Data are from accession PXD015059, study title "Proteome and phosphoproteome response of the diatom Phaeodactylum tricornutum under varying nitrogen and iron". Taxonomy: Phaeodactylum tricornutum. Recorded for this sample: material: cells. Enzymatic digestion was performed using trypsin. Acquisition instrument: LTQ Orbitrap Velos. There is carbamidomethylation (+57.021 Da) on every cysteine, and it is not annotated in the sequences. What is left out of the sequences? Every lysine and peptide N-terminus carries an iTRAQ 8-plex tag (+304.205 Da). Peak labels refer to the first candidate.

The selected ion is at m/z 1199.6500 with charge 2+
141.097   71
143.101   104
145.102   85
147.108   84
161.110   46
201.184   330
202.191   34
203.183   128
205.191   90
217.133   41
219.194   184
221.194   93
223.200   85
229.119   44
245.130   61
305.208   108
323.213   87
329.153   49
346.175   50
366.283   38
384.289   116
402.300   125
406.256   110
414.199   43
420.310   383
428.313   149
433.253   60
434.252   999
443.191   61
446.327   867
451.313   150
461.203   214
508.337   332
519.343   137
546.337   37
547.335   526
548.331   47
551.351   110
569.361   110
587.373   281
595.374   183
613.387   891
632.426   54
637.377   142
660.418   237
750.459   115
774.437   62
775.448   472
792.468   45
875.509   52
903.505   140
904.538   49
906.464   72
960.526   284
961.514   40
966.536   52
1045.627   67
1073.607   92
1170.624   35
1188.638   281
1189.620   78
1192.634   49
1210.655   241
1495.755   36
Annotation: int(LD) = 229.119, intact tag = 305.208, int(PFT) = 346.175, a1 = 406.256, int(LDQG) = 414.199, b1 = 434.252, y1 = 451.313, int(DPFT) = 461.203, y2 = 508.337, a2 = 519.343, b2 = 547.335, a3 = 632.426, y3 = 637.377, b3 = 660.418, y4 = 750.459, b4 = 775.448, a5 = 875.509, b5 = 903.505, b6 = 960.526, y6 = 966.536, b7 = 1073.607, b8-H2O = 1170.624, b8 = 1188.638, y8-H2O = 1192.634, y8 = 1210.655
Ranking:
- ELLDQGIDPFTDIEGK, near certain
Formula: C93[13C]14H172N24[15N]2O35 | Precursor mass error: -1.4 ppm | Share of listed intensity explained: 48% | Bond coverage: 13 of 15 | Source protein: Uncharacterized protein (PHATRDRAFT_46281, B7G0P6) | Protein's organism: Phaeodactylum tricornutum | Neutral mass: 2397.285 Da | Order not shown by the fragments: P9-F10, T11-D12